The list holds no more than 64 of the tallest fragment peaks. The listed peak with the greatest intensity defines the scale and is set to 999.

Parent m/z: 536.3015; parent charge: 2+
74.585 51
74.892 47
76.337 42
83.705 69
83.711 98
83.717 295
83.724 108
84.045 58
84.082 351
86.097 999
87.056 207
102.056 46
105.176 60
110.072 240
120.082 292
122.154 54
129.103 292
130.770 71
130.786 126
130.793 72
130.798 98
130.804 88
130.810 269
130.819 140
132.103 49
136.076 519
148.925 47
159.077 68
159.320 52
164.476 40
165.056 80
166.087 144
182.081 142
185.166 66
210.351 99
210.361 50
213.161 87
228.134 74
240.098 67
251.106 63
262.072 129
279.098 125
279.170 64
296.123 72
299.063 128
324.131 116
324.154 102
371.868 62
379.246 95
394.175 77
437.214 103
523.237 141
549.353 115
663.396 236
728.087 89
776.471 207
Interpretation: KLHGLNINY (prob. 99%)
Formula: C49H78N14O13
Precursor mass error: +1.1 ppm
Share of listed intensity explained: 43%
Cleavages seen: 5 of 8
Precursor neutral mass: 1070.588 Da
Ions assigned: 182.081 (y1 +Y), 296.123 (y2 +N), 379.246 (b3 +KLH), 549.353 (b5 +GL), 663.396 (b6 +N), 776.471 (b7 +I), 279.098 (y2-NH3), 84.082 (imm K-NH3), 86.097 (imm L/I), 87.056 (imm N), 110.072 (imm H), 136.076 (imm Y)

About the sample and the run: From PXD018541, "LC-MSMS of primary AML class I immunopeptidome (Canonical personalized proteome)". Taxon: Homo sapiens. Conditions of this sample: material: leukemic blasts; clinical group: acute myeloid leukemia; extract: MHC class I peptides. Keep in mind that nobody digested this sample with a protease before measuring it. Acquisition was done on Q Exactive HF.